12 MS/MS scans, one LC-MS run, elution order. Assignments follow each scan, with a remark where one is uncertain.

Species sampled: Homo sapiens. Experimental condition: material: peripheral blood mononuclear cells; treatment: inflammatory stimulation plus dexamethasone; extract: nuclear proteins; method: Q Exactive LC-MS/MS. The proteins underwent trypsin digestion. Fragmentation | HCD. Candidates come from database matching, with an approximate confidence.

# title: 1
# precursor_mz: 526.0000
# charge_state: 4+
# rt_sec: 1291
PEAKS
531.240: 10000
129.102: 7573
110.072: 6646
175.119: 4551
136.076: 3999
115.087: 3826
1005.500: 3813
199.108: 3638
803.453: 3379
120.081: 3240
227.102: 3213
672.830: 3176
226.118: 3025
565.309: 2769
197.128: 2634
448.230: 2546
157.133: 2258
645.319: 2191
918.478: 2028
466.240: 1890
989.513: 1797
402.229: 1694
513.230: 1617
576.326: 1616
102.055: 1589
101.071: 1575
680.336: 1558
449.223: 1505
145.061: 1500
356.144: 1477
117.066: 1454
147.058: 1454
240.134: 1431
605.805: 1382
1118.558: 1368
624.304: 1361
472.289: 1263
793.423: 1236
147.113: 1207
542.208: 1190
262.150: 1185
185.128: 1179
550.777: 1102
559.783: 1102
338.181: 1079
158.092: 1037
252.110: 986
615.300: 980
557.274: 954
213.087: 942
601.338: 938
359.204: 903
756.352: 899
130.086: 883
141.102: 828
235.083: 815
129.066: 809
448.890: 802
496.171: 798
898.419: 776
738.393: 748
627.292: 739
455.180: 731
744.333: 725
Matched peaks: y1 (175.119); y3 (448.230); y4 (576.326); y7 (803.453); y7^2 (402.229); y8 (918.478); y9 (989.513); y10 (1118.558); y10^2 (559.783); y11^2 (624.304); y12^2 (672.830); y12^3 (448.890); b5 (531.240); b7 (756.352); y1-NH3 (158.092); y10-H2O^2 (550.777); y11-H2O^2 (615.300); b2-H2O (240.134); b5-H2O (513.230); PEE internal (356.144); PEEAD internal (542.208); imm(Q) (101.071); imm(E) (102.055); y12^3 iso1 (449.223)
Putative peptide: KEASDPQPEEADGGLKSWR picked at isotope +1
Confidence: fair, 65%
Other candidates: KEASDPQ(+0.98)PEEADGGLKSWR [speculative, 25%]

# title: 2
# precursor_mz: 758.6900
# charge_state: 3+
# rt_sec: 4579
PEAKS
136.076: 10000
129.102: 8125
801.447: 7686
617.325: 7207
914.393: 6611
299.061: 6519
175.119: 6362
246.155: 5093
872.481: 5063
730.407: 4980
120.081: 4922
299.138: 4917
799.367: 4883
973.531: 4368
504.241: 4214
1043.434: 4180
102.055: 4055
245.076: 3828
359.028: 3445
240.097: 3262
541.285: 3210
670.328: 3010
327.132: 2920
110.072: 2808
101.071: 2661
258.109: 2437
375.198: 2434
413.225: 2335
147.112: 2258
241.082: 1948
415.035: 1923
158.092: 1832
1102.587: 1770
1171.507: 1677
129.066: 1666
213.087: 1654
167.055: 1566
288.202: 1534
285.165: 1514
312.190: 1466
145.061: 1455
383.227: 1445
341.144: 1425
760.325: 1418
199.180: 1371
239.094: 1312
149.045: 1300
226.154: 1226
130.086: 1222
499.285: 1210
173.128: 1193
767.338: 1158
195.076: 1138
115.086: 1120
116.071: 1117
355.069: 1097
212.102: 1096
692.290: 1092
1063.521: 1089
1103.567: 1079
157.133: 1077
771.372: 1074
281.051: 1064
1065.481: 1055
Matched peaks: y1 (175.119); y2 (246.155); y3 (375.198); y4 (504.241); y5 (617.325); y6 (730.407); y7 (801.447); y8 (872.481); y9 (973.531); b2 (285.165); b3 (413.225); b4 (541.285); b5 (670.328); b6 (799.367); b7 (914.393); b8 (1043.434); b9 (1171.507); y1-NH3 (158.092); b11-H2O^2 (692.290); a6 (771.372); QE-H2O internal (240.097); ED internal (245.076); QE internal (258.109); imm(Q) (101.071); imm(E) (102.055)
Putative peptide: RQQQEEDEQETAALLEEAR picked at isotope +1
Confidence: fair, 80%
Other candidates: RQQQEEDEQ(+0.98)ETAALLEEAR [speculative, 10%]

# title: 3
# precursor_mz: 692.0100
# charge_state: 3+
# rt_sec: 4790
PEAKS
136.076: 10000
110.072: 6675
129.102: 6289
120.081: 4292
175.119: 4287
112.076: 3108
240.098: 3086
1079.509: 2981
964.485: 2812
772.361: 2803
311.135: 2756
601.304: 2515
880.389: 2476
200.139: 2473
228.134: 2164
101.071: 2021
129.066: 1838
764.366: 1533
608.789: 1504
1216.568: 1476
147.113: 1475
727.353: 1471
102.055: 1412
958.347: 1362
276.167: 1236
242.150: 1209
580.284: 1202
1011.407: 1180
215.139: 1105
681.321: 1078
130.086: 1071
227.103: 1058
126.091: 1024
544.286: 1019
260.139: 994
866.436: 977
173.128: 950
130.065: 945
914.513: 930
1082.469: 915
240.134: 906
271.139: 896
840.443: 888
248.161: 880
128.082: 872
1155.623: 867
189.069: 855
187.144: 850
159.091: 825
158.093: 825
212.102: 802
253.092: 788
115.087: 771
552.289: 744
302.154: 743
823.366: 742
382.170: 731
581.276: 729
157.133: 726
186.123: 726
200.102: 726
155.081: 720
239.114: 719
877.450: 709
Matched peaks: y1 (175.119); y5 (544.286); y6 (601.304); y7 (764.366); y8 (877.450); y9 (964.485); y10 (1079.509); y11 (1216.568); y11^2 (608.789); y1-NH3 (158.093); b2-H2O (239.114); b2-NH3 (240.098); b3-NH3 (311.135); b4-NH3 (382.170); b6-H2O (580.284); b7-H2O (727.353); b8-H2O (840.443); a1 (101.071); GP internal (155.081); QA internal (200.102); GPG internal (212.102); HN(+0.98) internal (253.092); QAA internal (271.139); imm(H) (110.072); imm(F) (120.081); imm(Y) (136.076)
Putative peptide: QQAAQAFIHN(+0.98)SLYGPGTNR
Confidence: good, 90%
Mods: deamidation on N10 | Chemical formula: C90H136N28O29 | Order not fixed by the main ion series: Q1-I8, P15-N18

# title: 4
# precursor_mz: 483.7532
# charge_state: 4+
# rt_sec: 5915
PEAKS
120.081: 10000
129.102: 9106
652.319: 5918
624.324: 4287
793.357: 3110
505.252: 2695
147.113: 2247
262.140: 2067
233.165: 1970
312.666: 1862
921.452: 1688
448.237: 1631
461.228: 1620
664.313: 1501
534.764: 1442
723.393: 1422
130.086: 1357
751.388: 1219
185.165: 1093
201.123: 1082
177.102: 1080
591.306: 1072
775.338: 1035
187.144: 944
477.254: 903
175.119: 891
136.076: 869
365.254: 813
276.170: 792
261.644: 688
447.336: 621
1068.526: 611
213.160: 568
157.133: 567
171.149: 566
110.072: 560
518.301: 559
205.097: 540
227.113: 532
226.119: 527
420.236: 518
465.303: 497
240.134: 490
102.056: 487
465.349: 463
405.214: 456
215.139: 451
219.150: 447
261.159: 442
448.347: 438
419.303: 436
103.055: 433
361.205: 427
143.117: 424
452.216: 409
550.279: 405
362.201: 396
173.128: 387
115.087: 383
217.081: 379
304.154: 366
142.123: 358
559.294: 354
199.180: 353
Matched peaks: y1 (147.113); y2 (262.140); y3 (361.205); y6 (664.313); y7 (793.357); y8 (921.452); y8^2 (461.228); y9 (1068.526); y9^2 (534.764); y10^2 (591.306); b5 (505.252); b6 (652.319); b7 (751.388); y1-H2O (129.102); y1-NH3 (130.086); b2-NH3 (227.113); a5 (477.254); a6 (624.324); a7 (723.393); GF-CO internal (177.102); VL-CO internal (185.165); GF internal (205.097); VL internal (213.160); ES internal (217.081); LF-CO internal (233.165); LF internal (261.159); FK internal (276.170); FKE internal (405.214); LFKE internal (518.301); imm(E) (102.056); imm(F) (120.081)
Putative peptide: SRGFGFVLFKESESVDK
Confidence: firm, 99%
Mods: none | Chemical formula: C88H134N22O27 | Order not fixed by the main ion series: S1-G5, S12-S14

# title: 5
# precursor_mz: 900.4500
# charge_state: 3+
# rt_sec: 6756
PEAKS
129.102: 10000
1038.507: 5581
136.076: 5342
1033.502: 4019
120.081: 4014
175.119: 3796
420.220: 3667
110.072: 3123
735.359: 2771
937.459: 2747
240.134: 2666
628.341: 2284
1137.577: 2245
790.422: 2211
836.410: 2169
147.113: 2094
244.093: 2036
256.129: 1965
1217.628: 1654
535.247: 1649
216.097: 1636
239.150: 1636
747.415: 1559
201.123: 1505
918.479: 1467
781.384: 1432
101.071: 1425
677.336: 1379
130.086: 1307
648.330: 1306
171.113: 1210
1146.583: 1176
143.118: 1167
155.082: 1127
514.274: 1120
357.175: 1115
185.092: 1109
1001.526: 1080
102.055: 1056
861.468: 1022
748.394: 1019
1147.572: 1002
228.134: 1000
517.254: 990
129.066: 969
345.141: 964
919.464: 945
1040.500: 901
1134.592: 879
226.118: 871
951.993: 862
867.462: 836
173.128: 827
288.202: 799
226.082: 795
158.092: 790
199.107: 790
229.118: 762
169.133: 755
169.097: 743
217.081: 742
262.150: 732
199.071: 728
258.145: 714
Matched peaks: y1 (175.119); y2 (262.150); y4 (420.220); y5 (535.247); y6 (648.330); y7 (735.359); y8 (836.410); y9 (937.459); y10 (1038.507); y11 (1137.577); b4 (514.274); b5 (677.336); b6 (790.422); b7 (918.479); b8 (1033.502); b8^2 (517.254); b9 (1146.583); b10 (1217.628); b13^2 (781.384); y1-NH3 (158.092); VT-CO internal (173.128); VT internal (201.123); TN internal (216.097); DL internal (229.118); QD internal (244.093); TNE internal (345.141); LQD internal (357.175); imm(Q) (101.071); imm(E) (102.055); imm(Y) (136.076)
Putative peptide: TRQQYLQDLATNEVTTTSLDSASR picked at isotope +1
Confidence: good, 90%
Mods: none | Chemical formula: C111H184N34O44 | Order not fixed by the main ion series: T1-Q4, T11-E13, S21-A22

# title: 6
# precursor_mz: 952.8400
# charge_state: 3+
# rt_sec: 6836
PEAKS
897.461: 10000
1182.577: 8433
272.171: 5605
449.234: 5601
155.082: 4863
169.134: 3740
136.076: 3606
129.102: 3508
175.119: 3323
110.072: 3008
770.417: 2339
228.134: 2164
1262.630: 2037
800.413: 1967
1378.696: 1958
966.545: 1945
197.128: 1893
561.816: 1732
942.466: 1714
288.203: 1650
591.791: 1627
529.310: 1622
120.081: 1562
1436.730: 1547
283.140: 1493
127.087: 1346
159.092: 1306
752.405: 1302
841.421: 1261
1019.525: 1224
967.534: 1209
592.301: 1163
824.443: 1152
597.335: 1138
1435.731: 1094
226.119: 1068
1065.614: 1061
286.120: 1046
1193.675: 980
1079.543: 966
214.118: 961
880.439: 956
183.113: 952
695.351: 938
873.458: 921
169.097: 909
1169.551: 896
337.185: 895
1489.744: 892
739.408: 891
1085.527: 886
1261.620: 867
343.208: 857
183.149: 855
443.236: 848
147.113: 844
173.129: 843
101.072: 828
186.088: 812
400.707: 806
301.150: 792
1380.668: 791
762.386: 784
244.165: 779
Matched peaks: y1 (175.119); y2 (272.171); y3 (343.208); y7 (800.413); y7^2 (400.707); y8 (897.461); y8^2 (449.234); y10 (1085.527); y11 (1182.577); y11^2 (591.791); y13 (1378.696); y14 (1435.731); b9 (770.417); b11 (966.545); b12 (1065.614); b13^2 (561.816); b14^2 (597.335); b17^2 (739.408); y8-NH3 (880.439); b2-NH3 (183.113); b9-H2O (752.405); GP-CO internal (127.087); GP internal (155.082); AP internal (169.097); PV-CO internal (169.134); QG internal (186.088); PV internal (197.128); VQ internal (228.134); QGP internal (283.140); PGM internal (286.120); TQA internal (301.150); imm(Q) (101.072); y14 iso1 (1436.730)
Putative peptide: KAVQGGGATPVVGAVQGPVPGMPPMTQAPR picked at isotope +1
Confidence: good, 90%
Mods: none | Chemical formula: C124H207N37O36S2 | Order not fixed by the main ion series: K1-T9, P10-V11, V15-Q16, P18-V19, G21-M22, P24-Q27

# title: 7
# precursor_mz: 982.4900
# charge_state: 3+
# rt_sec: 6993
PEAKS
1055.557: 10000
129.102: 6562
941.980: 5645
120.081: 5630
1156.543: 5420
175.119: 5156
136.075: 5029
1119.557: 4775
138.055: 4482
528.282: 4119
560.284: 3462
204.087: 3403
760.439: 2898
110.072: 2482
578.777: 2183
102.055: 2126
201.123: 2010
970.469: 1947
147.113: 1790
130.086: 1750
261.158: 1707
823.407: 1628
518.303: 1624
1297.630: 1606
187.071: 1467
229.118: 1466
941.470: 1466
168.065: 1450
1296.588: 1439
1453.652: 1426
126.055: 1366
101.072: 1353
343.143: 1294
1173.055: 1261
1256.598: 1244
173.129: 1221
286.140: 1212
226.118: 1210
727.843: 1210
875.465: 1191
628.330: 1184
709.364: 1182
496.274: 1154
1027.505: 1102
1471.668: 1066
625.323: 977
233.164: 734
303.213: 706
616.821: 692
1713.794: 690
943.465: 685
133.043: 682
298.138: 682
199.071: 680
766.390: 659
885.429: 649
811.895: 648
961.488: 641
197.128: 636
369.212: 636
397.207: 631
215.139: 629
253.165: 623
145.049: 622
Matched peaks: y1 (175.119); y2 (303.213); y4 (518.303); y6 (760.439); y7 (875.465); y9 (1119.557); y9^2 (560.284); y10^2 (616.821); b5 (709.364); b6 (766.390); b7 (823.407); b8 (970.469); b9 (1027.505); b10 (1156.543); b10^2 (578.777); b13 (1471.668); b15 (1713.794); y9-CH4SO (1055.557); y9-CH4SO^2 (528.282); b2-NH3 (253.165); b13-H2O (1453.652); b13-NH3^2 (727.843); b22-NH3^2 (1256.598); SI-CO internal (173.129); GE internal (187.071); SI internal (201.123); EV internal (229.118); GEV internal (286.140); imm(E) (102.055); imm(F) (120.081); imm(Y) (136.075)
Putative peptide: IREYFGGFGEVESIELPM(+15.99)DNKTNKR
Confidence: firm, 99%
Mods: oxidation on M18 | Chemical formula: C129H201N35O42S | Order not fixed by the main ion series: I1-F5, V11-S13, I14-E15, P17-M18, N20-K21, T22-N23

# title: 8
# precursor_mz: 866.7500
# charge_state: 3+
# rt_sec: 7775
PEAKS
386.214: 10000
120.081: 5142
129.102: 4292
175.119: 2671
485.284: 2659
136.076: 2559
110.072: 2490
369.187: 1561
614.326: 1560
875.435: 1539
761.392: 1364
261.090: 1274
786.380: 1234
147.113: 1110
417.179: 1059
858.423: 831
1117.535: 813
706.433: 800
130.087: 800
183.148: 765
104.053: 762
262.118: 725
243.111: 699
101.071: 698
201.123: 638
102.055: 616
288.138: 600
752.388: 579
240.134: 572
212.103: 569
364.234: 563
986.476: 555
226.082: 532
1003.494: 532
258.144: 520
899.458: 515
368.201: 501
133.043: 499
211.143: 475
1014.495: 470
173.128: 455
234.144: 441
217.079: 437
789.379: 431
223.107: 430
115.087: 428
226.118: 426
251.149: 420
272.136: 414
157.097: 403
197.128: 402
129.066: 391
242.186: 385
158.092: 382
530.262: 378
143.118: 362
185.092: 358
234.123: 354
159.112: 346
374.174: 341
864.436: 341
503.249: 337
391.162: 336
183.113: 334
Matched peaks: y1 (175.119); y3 (386.214); y4 (485.284); y5 (614.326); y6 (761.392); y7 (875.435); y8 (1003.494); y9 (1117.535); b2 (157.097); b3 (288.138); b4 (417.179); b5 (530.262); y1-NH3 (158.092); y2-NH3 (272.136); y3-H2O (368.201); y3-NH3 (369.187); y8-NH3 (986.476); b10-H2O (1014.495); a2 (129.102); VP internal (197.128); PN internal (212.103); FN-CO internal (234.123); KE-H2O internal (240.134); IK internal (242.186); NQ internal (243.111); KE internal (258.144); ME internal (261.090); FN internal (262.118); MEI internal (374.174); NFE internal (391.162); imm(Q) (101.071); imm(E) (102.055); imm(M) (104.053); imm(F) (120.081)
Putative peptide: GVMEIKEASSVSDFNQNFEVPNR picked at isotope +1
Confidence: good, 90%
Mods: none | Chemical formula: C111H173N31O39S | Order not fixed by the main ion series: G1-V2, K6-F14, P21-N22

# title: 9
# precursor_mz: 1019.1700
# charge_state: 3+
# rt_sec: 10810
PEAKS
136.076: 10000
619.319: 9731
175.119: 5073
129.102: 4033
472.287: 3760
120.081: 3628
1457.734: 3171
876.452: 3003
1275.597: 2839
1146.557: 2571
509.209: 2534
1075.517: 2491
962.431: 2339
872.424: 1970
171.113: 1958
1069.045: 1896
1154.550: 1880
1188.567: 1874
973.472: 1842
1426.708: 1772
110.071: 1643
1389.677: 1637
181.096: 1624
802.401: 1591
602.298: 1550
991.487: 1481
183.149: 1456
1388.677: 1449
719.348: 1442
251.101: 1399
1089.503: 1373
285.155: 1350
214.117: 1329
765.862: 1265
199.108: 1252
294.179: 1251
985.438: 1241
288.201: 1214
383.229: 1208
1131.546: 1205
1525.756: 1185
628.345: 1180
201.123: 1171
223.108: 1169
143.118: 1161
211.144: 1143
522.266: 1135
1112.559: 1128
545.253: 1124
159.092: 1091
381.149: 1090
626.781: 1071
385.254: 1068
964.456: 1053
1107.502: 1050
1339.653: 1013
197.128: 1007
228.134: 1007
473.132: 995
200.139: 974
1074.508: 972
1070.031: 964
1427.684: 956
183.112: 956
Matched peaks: y1 (175.119); y4 (522.266); y5 (619.319); y8 (876.452); y9 (991.487); y10 (1154.550); y12 (1339.653); y13 (1426.708); y14 (1525.756); y20^2 (1069.045); y21^2 (1112.559); b2 (171.113); y5-NH3 (602.298); y9-H2O (973.472); b27-H2O^2 (1388.677); a2 (143.118); GVG internal (214.117); VGA internal (228.134); GVGA internal (285.155); imm(Y) (136.076); imm(W) (159.092)
Putative peptide: IGVGAM(+15.99)TWSPLAC(+57.02)GIVSGKYDSGIPPYSR
Confidence: good, 90%
Mods: oxidation on M6 and carbamidomethylation on C13 | Chemical formula: C136H211N35O41S2 | Order not fixed by the main ion series: I1-G2, V3-W8, P10-I15, G18-K19, S22-I24, P26-S28

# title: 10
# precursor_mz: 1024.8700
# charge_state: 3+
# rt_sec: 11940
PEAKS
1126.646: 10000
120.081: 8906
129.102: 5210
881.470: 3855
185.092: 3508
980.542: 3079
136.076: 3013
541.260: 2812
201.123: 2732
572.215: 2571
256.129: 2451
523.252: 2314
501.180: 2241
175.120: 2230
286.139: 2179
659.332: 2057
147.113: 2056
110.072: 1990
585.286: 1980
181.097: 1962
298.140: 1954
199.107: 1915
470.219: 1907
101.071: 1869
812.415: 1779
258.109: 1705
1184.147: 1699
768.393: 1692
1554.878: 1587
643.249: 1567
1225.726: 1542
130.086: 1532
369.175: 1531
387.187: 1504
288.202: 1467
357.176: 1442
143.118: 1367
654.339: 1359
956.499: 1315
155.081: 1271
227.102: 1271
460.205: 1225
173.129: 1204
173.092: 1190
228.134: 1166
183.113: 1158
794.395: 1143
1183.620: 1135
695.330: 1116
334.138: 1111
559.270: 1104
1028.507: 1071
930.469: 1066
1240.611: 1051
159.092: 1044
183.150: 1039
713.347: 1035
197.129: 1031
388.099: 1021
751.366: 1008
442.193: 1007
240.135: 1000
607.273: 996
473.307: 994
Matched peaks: y1 (147.113); y4 (473.307); y10 (1126.646); y14 (1554.878); b3 (286.139); b4 (387.187); b6 (559.270); y1-H2O (129.102); y1-NH3 (130.086); b4-H2O (369.175); b5-H2O (470.219); b6-H2O (541.260); ELN internal (357.176); PTLGTD internal (585.286); imm(F) (120.081)
Putative peptide: ADVTTAFPTLGTDQ(+0.98)VSELVPGKEELNIVK
Confidence: good, 85%
Other candidates: anything else [speculative, 15%]
Mods: deamidation on Q14 | Chemical formula: C136H222N32O48 | Order not fixed by the main ion series: A1-V3, T5-A6, F7-V15, S16-V19, P20-L25, N26-V28

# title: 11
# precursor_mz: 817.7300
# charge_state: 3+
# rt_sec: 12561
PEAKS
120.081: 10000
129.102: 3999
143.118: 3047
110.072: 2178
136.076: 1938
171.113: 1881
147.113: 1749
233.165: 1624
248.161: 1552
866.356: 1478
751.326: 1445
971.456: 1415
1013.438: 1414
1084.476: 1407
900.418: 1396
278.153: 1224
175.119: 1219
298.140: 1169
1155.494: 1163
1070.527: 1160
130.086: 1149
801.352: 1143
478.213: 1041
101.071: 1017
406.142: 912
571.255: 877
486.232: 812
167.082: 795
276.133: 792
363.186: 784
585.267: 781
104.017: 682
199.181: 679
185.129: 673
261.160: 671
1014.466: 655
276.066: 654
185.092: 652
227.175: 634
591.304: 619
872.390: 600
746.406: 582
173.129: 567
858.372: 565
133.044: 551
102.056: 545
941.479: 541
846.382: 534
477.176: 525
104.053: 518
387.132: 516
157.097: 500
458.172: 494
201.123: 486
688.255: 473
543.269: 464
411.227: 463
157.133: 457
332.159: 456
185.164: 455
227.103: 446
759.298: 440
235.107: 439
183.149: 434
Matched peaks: y1 (147.113); y2 (248.161); y3 (363.186); y4 (478.213); y5 (591.304); y6 (751.326); y7 (866.356); y8 (1013.438); y9 (1084.476); y10 (1155.494); b2 (171.113); b8 (858.372); b9 (971.456); b9^2 (486.232); b10 (1070.527); y1-H2O (129.102); y1-NH3 (130.086); a2 (143.118); LA-CO internal (157.133); LA internal (185.129); LL-CO internal (199.181); LL internal (227.175); DC(+57.02) internal (276.066); imm(Q) (101.071); imm(H) (110.072); imm(F) (120.081); imm(C(cam)) (133.044); imm(Y) (136.076)
Putative peptide: VAN(+0.98)GQYSHLVLLAAFDC(+57.02)IDDTK
Confidence: fair, 80%
Other candidates: VANGQ(+0.98)YSHLVLLAAFDC(+57.02)IDDTK [speculative, 5%]

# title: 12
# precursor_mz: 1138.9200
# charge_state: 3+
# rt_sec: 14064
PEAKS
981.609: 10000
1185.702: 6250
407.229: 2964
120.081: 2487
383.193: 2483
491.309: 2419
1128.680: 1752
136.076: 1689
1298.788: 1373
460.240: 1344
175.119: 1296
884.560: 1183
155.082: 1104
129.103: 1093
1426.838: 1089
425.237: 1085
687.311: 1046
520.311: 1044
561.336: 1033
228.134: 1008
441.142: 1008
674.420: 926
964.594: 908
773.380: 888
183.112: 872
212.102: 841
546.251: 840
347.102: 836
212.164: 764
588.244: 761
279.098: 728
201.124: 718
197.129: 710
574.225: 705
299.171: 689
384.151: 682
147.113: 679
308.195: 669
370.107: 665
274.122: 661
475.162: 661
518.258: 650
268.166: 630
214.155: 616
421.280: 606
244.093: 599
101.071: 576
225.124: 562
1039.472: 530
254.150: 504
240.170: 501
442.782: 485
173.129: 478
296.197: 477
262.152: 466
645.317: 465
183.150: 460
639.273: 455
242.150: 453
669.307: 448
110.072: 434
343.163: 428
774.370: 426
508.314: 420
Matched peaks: y1 (175.119); y2 (262.152); y5 (561.336); y6 (674.420); y8 (884.560); y8^2 (442.782); y9 (981.609); y9^2 (491.309); y10 (1128.680); y11 (1185.702); y12 (1298.788); y13 (1426.838); b2 (274.122); b6 (588.244); b7 (687.311); b7-H2O (669.307); GP internal (155.082); LS-CO internal (173.129); LS-H2O internal (183.112); LS internal (201.124); QI-CO internal (214.155); VQ internal (228.134); QI internal (242.150); NE internal (244.093); VGP internal (254.150); PGI internal (268.166); DY internal (279.098); QIG internal (299.171); PPL internal (308.195); DGAV internal (343.163); C(+57.02)AD internal (347.102); PGID internal (383.193); PPLL internal (421.280); PPLLS internal (508.314); imm(Q) (101.071); imm(F) (120.081); imm(Y) (136.076)
Putative peptide: LC(+57.02)ADGAVGPATNESPGIDYVQIGFPPLLSIVSR picked at isotope +1
Confidence: good, 90%
Mods: carbamidomethylation on C2 | Chemical formula: C152H241N39O48S | Order not fixed by the main ion series: L1-C2, A3-A6, G8-V20, P26-L27, S29-V31